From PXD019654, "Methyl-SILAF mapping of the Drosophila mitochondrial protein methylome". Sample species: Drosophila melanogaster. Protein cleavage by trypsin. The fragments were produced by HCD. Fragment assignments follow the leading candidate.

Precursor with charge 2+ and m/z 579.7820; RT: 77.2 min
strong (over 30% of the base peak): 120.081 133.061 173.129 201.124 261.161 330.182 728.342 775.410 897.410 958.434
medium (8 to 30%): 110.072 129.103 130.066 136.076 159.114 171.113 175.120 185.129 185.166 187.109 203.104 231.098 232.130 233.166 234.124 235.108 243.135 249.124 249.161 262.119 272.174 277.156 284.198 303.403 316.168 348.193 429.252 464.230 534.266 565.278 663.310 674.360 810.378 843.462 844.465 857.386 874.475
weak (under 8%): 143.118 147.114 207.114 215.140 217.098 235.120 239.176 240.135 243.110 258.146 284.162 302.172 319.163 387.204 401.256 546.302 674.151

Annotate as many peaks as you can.
a_2: 173.129
y_8: 958.434
y_6: 728.342
b_2: 201.124
y_5: 565.278
y_7: 857.386
y_1: 175.120
Imm-Y: 136.076
y_4: 464.230
b_3: 302.172
b_3-H2O: 284.162

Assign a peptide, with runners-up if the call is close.
SITEYTSAMR
Probability correct: 0.99
Could also be: none